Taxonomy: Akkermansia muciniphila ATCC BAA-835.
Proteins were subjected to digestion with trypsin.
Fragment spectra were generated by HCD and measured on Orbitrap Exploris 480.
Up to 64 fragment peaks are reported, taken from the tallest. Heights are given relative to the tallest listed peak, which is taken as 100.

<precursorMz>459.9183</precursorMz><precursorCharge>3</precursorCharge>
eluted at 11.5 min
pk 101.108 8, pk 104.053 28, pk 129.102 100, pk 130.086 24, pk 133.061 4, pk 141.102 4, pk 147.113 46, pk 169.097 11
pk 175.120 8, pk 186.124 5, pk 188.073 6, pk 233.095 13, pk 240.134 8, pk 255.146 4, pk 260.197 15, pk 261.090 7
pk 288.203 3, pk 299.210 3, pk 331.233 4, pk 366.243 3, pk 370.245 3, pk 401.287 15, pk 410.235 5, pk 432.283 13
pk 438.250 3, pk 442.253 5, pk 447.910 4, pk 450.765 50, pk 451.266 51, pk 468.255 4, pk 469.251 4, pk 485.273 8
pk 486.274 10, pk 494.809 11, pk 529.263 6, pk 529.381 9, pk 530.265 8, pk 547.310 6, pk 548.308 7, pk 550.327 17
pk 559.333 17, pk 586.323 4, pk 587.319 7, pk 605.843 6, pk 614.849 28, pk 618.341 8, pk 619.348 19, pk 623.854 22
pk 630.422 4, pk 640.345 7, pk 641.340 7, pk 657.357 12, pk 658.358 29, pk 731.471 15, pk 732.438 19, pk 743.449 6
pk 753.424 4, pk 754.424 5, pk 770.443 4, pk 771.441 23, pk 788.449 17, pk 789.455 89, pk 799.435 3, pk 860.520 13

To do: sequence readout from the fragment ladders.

Taking the precursor at m/z 459.9183 with its charge of 3+, we get a neutral mass of 1376.733 Da.

We read the y series from the C-terminus, starting from water plus a proton (19.018):
y1 175.120: +156.102 = R
y2 288.203: +113.083 = L/I
y3 401.287: +113.084 = L/I
y4 529.381: +128.094 = K
y5 630.422: +101.041 = T
y6 731.471: +101.049 = T
y7 860.520: +129.049 = E
MH+ minus the last y ion: 517.22 = an unresolved gap

Together the steps give [517.22 Da]ETTKLLR, with each open stretch written as its mass. L is written for L/I.

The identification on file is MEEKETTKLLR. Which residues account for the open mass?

- MEEK: calculated 517.221, observed 517.22
The whole peptide comes to 1376.733 Da, against 1376.733 measured.

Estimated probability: 0.99
Ions assigned: 101.11 imm. K | 104.05 imm. M | 175.12 y1 | 233.10 a2 | 261.09 b2 | 288.20 y2 | 366.24 y6²⁺ | 401.29 y3 | 494.81 y8²⁺ | 529.38 y4 | 550.33 y9-H2O²⁺ | 559.33 y9²⁺ | 614.85 y10-H2O²⁺ | 623.85 y10²⁺ | 630.42 y5 | 731.47 y6 | 860.52 y7